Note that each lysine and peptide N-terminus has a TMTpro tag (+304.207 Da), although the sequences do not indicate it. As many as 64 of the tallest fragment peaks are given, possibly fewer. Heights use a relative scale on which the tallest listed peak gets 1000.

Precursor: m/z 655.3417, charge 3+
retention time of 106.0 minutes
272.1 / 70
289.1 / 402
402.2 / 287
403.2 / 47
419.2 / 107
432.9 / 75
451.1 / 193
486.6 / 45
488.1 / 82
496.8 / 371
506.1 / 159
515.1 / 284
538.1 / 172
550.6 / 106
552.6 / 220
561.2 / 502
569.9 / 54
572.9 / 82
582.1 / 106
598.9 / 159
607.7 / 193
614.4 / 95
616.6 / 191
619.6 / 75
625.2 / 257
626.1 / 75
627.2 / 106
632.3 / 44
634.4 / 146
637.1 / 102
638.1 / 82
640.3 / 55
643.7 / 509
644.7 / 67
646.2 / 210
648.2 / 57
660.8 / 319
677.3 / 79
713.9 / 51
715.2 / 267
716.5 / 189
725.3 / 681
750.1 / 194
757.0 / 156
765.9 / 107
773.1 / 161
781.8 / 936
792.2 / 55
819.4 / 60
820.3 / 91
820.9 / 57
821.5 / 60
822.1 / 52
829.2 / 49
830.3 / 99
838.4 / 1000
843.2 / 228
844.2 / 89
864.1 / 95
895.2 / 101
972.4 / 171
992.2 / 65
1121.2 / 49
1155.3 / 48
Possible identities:
- NSPFNQEQAELLNR (0.99)
Elemental formula: C78[13C]7H135N23[15N]2O28
Calculated monoisotopic mass: 1963.0084 Da
Mass error: -2.6 ppm
Backbone bonds with an ion: 12 of 13
Precursor neutral mass: 1963.003 Da
Termini: one end was not made by the enzyme
Peak identities:
- y2, 289.1
- y3, 402.2
- y3 13C, 403.2
- b1, 419.2
- y8²⁺, 486.6
- b2-H2O, 488.1
- b6²⁺, 496.8
- b2, 506.1
- y4, 515.1
- y9²⁺, 550.6
- b7²⁺, 561.2
- y10²⁺, 607.7
- b8²⁺, 625.2
- y5-NH3, 627.2
- b9²⁺, 660.8
- y6, 715.2
- b10²⁺, 725.3
- b4, 750.1
- y13²⁺ or b11-H2O²⁺, 773.1
- b11²⁺, 781.8
- b12-H2O²⁺, 829.2
- b12²⁺, 838.4
- y7, 843.2
- y7 13C, 844.2
- b13²⁺, 895.2
- y8, 972.4
- b6, 992.2

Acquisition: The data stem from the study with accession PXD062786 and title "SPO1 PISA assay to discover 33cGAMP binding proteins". The sample was taken from Bacillus phage SPO1. Infected lysate plus ligand (200 µM) heated 48–58 °C; soluble fraction reduced, alkylated, precipitated, trypsin/LysC digested, TMTpro 16-plex labelled, pooled, high-pH fractionated (6); Orbitrap Eclipse with FAIMS, 180-min nanoLC, SPS-MS3 quantification. The sample: material: phage-infected cell lysate; extract: soluble protein after heat treatment (PISA); multiplexed conditions: buffer control, 3′3′-cGAMP 200 µM, 3′3′-cGG 200 µM; heat gradient 48–58 °C. Cleaved with trypsin. Tandem mass spectra were obtained on Orbitrap Eclipse by means of CID fragmentation. Fragment m/z values are accurate only to about 0.5.